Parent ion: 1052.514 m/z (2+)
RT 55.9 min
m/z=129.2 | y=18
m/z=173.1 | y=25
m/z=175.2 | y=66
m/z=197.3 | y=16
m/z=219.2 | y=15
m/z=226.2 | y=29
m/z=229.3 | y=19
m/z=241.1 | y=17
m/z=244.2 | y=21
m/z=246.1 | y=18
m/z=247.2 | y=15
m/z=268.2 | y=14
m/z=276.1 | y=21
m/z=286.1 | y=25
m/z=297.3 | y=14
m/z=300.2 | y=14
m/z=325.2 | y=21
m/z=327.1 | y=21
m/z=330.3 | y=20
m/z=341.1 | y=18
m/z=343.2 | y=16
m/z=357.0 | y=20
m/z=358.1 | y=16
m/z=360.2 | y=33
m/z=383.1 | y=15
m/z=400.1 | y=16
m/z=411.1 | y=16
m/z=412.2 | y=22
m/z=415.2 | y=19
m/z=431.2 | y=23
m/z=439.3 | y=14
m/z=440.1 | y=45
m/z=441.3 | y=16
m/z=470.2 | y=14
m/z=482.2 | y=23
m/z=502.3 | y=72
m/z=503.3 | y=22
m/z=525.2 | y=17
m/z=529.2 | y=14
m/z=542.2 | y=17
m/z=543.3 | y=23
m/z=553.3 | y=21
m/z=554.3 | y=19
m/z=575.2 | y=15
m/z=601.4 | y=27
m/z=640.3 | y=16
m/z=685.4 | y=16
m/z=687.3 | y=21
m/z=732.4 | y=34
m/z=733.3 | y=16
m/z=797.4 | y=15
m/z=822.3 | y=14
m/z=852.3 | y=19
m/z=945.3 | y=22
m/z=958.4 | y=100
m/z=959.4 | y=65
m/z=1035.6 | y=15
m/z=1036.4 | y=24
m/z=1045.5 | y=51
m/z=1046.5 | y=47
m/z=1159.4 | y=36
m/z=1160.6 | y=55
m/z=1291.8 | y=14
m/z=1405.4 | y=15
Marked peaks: b2 at 173.1, y1 at 175.2, b3 at 286.1, y2-NH3 at 343.2, y2 at 360.2, b4-H2O at 383.1, y3 at 431.2, b5-H2O at 440.1, b5-H2O iso1 at 441.3, y4 at 502.3, y4 iso1 at 503.3, a6 at 543.3, b6-H2O at 553.3, y5 at 601.4, y6 at 732.4, y6 iso1 at 733.3, b8-NH3 at 797.4, y15++ at 852.3, b9 at 945.3, y8 at 958.4, y8 iso1 at 959.4, y9 at 1045.5, y10 at 1159.4
Peptide: ATIDGLENMNSPEMVAAK[Carbamidomethyl]R (0.90)
Modifications: carbamidomethylation on K18
Formula: C86H146N26O31S2
Calculated mass: 2103.0089 Da
Bond coverage: 12 of 18
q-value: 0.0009
Neutral mass: 2103.013 Da
Residues whose order the peaks leave open: A1-T2, G5-M9, P12-E13

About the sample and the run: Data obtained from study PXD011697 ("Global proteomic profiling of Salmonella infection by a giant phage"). Taxon: Salmonella phage SPN3US. Recorded for this sample: material: cells; medium: M9CA medium with glucose. The protease here was trypsin. The spectra were recorded on Orbitrap Fusion Lumos. Fragment tolerance: 0.5 m/z.